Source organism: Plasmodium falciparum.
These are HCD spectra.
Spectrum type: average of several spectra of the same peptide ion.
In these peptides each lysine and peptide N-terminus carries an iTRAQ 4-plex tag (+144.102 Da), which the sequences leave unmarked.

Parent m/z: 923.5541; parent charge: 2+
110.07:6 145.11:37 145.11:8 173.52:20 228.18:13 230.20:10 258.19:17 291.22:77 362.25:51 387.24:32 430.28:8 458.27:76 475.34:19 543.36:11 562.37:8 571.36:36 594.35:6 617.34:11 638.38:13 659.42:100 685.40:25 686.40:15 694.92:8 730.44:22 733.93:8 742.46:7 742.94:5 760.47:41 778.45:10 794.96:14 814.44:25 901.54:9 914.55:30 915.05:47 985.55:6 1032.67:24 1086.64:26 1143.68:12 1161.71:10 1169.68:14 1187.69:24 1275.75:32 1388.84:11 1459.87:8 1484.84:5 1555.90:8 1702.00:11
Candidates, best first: {"IEALNEKTPSLAK": "99%"}
Calculated monoisotopic mass: 1845.0937 Da; Matched intensity: 91%; Backbone bonds with an ion: 12 of 12; Order not shown by the fragments: none
Annotated peaks: intact tag at 145.11, a1 at 230.20, b1 at 258.19, y1 at 291.22, y2 at 362.25, b2 at 387.24, a3 at 430.28, b3 at 458.27, y3 at 475.34, a4 at 543.36, y4 at 562.37, b4 at 571.36, b8^2+ at 594.35, internal NEKT at 617.34, y9^2+ at 638.38, y5 at 659.42, b5 at 685.40, b10^2+ at 686.40, y10^2+ at 694.92, y11^2+ at 730.44, b11-H2O^2+ at 733.93, y6-H2O at 742.46, b11^2+ at 742.94, y6 at 760.47, b12^2+ at 778.45, y12^2+ at 794.96, b6 at 814.44, precursor-H2O^2+ at 914.55, precursor-NH3^2+ at 915.05, y7 at 1032.67, b7 at 1086.64, y8 at 1161.71, b8-H2O at 1169.68, b8 at 1187.69, y9 at 1275.75, y10 at 1388.84, y11 at 1459.87, b12 at 1555.90